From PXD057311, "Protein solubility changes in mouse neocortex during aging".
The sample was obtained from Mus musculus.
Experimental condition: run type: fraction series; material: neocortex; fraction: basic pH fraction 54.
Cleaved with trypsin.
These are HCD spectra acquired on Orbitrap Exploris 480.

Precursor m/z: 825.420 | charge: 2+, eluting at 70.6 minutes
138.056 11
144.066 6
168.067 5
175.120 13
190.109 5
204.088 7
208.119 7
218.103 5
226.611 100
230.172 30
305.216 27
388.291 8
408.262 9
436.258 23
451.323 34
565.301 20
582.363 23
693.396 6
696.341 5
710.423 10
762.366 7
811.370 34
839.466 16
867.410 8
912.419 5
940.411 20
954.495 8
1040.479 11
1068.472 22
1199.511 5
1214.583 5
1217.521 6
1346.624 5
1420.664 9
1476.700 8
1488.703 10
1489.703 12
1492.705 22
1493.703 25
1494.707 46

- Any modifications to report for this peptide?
  Yes. To be listed: a TMTpro tag on the N-terminus and a TMTpro tag on K8.

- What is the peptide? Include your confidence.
  [+304.2071]-MEMDEQMK[+304.2071] [0.99]

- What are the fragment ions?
  305.216 → cleaved tag
408.262 → a1+
436.258 → b1+
451.323 → y1+
565.301 → b2+
582.363 → y2+
693.396 → y3-NH3+
696.341 → b3+
710.423 → y3+
811.370 → b4+
839.466 → y4+
912.419 → a5+
940.411 → b5+
954.495 → y5+
1040.479 → a6+
1068.472 → b6+
1199.511 → b7+
1214.583 → y7+

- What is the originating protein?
  Golgin subfamily A member 4 (Golga4, Q91VW5), residues 455 to 462.

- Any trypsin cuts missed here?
  No.